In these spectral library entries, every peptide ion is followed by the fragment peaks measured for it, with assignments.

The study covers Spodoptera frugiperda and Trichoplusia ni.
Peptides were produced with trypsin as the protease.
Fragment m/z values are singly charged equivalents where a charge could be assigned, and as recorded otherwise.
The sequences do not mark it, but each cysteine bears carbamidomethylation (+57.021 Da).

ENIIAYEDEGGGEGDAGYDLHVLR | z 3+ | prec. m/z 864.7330
110.072=0.15 <imm(H)>,
120.081=0.02,
127.087=0.06,
129.066=0.02 <int(AG)>,
133.061=0.02,
136.076=0.35 <imm(Y)>,
155.082=0.03,
157.134=0.03 <int(IA-CO)>,
175.119=0.28 <y1>,
181.061=0.04,
183.149=0.03,
185.129=0.05 <int(IA)>,
185.165=0.02 <int(VL-CO)>,
187.071=0.09 <int(EG)>,
191.085=0.17,
198.088=0.02,
199.071=0.07,
199.181=0.06 <int(II-CO)>,
200.139=0.04 <int(NI-CO)>,
207.113=0.15 <int(AY-CO)>,
209.056=0.04,
213.160=0.05 <int(VL)>,
216.098=0.06 <a2>,
217.082=0.02 <int(ED-CO)>,
219.080=0.10,
226.082=0.39 <b2-H2O>,
227.066=0.08 <b2-NH3>,
227.175=0.04 <int(II)>,
228.134=0.05 <int(NI)>,
235.108=0.11 <int(AY)>,
238.082=0.03,
239.114=0.03,
240.098=0.03,
244.093=1.00 <b2>,
245.076=0.07 <int(ED)>,
265.117=0.07 <int(YE-CO)>,
283.140=0.06,
288.203=0.23 <y2>,
293.113=0.09 <int(YE)>,
294.145=0.07,
302.096=0.04 <int(DEG)>,
311.172=0.29,
329.182=0.06 <a3>,
339.167=0.27 <b3-H2O>,
347.138=0.10,
357.177=0.42 <b3>,
359.119=0.03 <int(DEGG)>,
364.156=0.04,
371.229=0.04,
387.271=0.17 <y3>,
407.228=0.03,
408.141=0.08 <int(YED)>,
412.146=0.03,
424.255=0.05,
428.215=0.05,
430.168=0.05,
432.168=0.03,
452.248=0.11 <b4-H2O>,
470.154=0.02,
470.254=0.03,
473.160=0.02,
479.178=0.03 <int(AYED)>,
484.313=0.03,
496.274=0.02,
523.289=0.03 <b5-H2O>,
524.333=0.20 <y4>,
527.170=0.02,
541.296=0.02 <b5>,
561.211=0.03,
573.773=0.03,
637.414=0.30 <y5>,
679.315=0.02,
714.426=0.03,
752.441=0.15 <y6>,
815.476=0.02,
837.360=0.02,
887.350=0.02,
912.526=0.29,
915.505=0.08 <y7>,
972.528=0.25 <y8>,
1000.426=0.03,
1043.564=0.29 <y9>,
1122.663=0.34,
1128.506=0.02,
1146.543=0.13,
1158.592=0.08 <y10>,
1215.612=0.26 <y11>,
1251.703=0.08,
1344.656=0.06 <y12>,
1388.766=0.06,
1401.675=0.10 <y13>,
1458.699=0.10 <y14>,
1515.720=0.20 <y15>,
1626.748=0.05 <y16-H2O>,
1644.764=0.05 <y16>,
1741.761=0.02,
1759.786=0.07 <y17>,
1870.824=0.03 <y18-H2O>,
1888.833=0.04 <y18>,
2232.108=0.02
Confidence: 0.99

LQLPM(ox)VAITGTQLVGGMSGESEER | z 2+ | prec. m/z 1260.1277
131.118=0.14,
147.113=0.04,
153.102=0.07,
175.119=0.18 <y1>,
181.097=0.06,
201.106=0.08,
208.097=0.03,
211.144=0.04 <int(LP)>,
214.155=0.06 <a2>,
225.123=0.14 <b2-NH3>,
229.100=0.25,
242.150=1.00 <b2>,
245.095=0.46 <int(PM(ox))>,
262.122=0.05,
280.166=0.06,
300.174=0.05,
304.162=0.20 <y2>,
316.169=0.07,
318.149=0.03 <int(M(ox)VA)>,
328.168=0.29,
342.188=0.05,
344.163=0.41 <int(PM(ox)V)>,
351.204=0.10,
355.234=0.16 <b3>,
358.179=0.04 <int(LPM(ox))>,
371.214=0.04,
383.191=0.08,
393.251=0.04,
399.207=0.31,
415.200=0.41 <int(PM(ox)VA)>,
416.287=0.04,
429.255=0.03,
433.203=0.04 <y3>,
441.254=0.06,
457.247=0.08 <int(LPM(ox)V)>,
464.288=0.07,
484.295=0.07,
500.293=0.06,
512.290=0.19,
517.332=0.03,
518.337=0.04,
520.236=0.20 <y4>,
528.284=0.21 <int(PM(ox)VAI)>,
552.286=0.03,
567.310=0.03,
569.315=0.06,
585.312=0.04,
595.315=0.08,
613.339=0.07,
625.372=0.04,
640.348=0.04,
641.369=0.06,
649.277=0.03 <y5>,
656.344=0.03,
665.399=0.03,
682.394=0.04,
698.386=0.03 <b6>,
706.299=0.12 <y6>,
753.429=0.11,
769.420=0.07 <b7>,
793.331=0.19 <y7>,
826.419=0.03,
924.377=0.04 <y8>,
933.391=0.05,
981.394=0.11 <y9>,
990.412=0.24,
997.386=0.05,
1038.415=0.60 <y10>,
1054.404=0.21,
1089.481=0.09,
1137.478=0.27 <y11>,
1153.478=0.11,
1202.584=0.05,
1203.571=0.03,
1250.567=0.17 <y12>,
1266.573=0.05,
1330.627=0.04,
1378.621=0.14 <y13>,
1479.674=0.13 <y14>,
1488.688=0.19,
1490.706=0.03,
1495.685=0.03,
1536.692=0.43 <y15>,
1552.687=0.12,
1589.740=0.29,
1619.728=0.06 <y16-H2O>,
1637.741=0.64 <y16>,
1653.732=0.22,
1702.831=0.06,
1703.814=0.05,
1750.827=0.33 <y17>,
1766.816=0.08,
1773.871=0.14,
1821.867=0.25 <y18>,
1823.852=0.05,
1837.878=0.11,
1920.933=0.10 <y19>,
2101.034=0.08 <y21-CH4SO>,
2103.026=0.05,
2165.021=0.05 <y21>
Confidence: 0.99